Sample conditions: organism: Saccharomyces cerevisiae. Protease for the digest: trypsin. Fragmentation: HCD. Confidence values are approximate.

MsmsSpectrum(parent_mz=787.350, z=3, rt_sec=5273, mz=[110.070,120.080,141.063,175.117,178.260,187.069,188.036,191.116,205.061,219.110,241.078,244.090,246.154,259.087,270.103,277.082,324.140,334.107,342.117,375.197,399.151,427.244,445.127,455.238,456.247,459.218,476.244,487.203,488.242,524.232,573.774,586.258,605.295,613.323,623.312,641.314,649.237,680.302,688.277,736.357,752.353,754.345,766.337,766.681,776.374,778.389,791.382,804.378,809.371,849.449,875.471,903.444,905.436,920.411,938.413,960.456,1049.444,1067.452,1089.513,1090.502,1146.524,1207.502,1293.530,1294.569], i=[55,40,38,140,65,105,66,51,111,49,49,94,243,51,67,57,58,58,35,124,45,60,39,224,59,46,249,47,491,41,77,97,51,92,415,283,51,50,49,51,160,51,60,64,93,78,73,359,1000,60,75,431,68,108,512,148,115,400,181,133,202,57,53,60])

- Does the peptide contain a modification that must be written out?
  Yes, namely oxidation on M11.

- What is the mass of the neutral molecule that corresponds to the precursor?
  2359.028 Da, calculated as (m/z − 1.00728) × 3.

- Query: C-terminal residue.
  R (arginine).

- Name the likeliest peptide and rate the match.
  AFVHWYVGEGM(+15.99)EEGEFTEAR (high)

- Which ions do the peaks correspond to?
  Imm-H = 110.070; Imm-F = 120.080; y1 = 175.117; int(GE) = 187.069; a2 = 191.116; int(GM(+15.99)) = 205.061; b2 = 219.110; int(GEG) = 244.090; y2 = 246.154; int(M(+15.99)E) = 277.082; int(HW) = 324.140; int(EGM(+15.99)) = 334.107; y3 = 375.197; a4 = 427.244; b4 = 455.238; y4-NH3 = 459.218; y4 = 476.244; int(HWY) = 487.203; b10^2+ = 573.774; y5-H2O = 605.295; a5 = 613.323; y5 = 623.312; b5 = 641.314; y6 = 752.353; b6 = 804.378; y7 = 809.371; b7 = 903.444; y8-H2O = 920.411; y8 = 938.413; b8 = 960.456; y9-H2O = 1049.444; y9 = 1067.452; b9 = 1089.513; b10 = 1146.524

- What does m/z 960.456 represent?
  The identity of the m/z 960.456 peak is b8: the first 8 residues (AFVHWYVG), charge 1+.

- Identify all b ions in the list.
  b2, b4, b5, b6, b7, b8, b9 and b10.

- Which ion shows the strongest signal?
  That's y7 at m/z 809.371, in other words the last 7 residues (GEFTEAR), charge 1+.